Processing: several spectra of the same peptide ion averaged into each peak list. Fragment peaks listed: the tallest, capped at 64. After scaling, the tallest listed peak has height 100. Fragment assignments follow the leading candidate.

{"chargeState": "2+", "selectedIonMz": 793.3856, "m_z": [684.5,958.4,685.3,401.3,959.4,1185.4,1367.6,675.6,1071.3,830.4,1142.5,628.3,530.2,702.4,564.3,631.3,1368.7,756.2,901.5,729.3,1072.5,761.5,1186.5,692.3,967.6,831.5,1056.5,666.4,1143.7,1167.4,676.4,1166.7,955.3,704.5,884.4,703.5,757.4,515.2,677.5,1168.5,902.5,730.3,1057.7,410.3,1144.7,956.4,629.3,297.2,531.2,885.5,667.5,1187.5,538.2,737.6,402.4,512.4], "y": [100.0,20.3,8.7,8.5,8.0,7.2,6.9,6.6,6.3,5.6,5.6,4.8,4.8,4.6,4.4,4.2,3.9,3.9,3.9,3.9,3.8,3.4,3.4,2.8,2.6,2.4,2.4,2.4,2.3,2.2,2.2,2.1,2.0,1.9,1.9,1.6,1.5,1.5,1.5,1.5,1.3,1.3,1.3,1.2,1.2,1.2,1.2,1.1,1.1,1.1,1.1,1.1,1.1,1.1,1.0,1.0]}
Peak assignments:
684.5,y13++
958.4,y9
401.3,y3
959.4,y9 M+1
1185.4,b12
1367.6,y13
830.4,y7
1142.5,y11
628.3,b6
530.2,y4
702.4,y6
631.3,y5
1368.7,y13 M+1
756.2,b8
901.5,y8
1186.5,b12 M+1
831.5,y7 M+1
1056.5,b11
1143.7,y11 M+1
1167.4,b12-H2O
703.5,y6 M+1
902.5,y8 M+1
1057.7,b11 M+1
629.3,b6 M+1
531.2,y4 M+1
402.4,y3 M+1
Ranked matches:
1. AM[Oxidation]PQALGAQATEPER 99%
Monoisotopic mass: 1584.7566 Da
Share of listed intensity explained: 74%
Organism: Escherichia coli
Residues the ladder does not order: A1-M2, P3-Q4, A5-L6, P13-R15

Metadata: The specimen is from Escherichia coli. Dissociation method: CID. Fragments were measured at unit resolution, so match them within 0.5 m/z.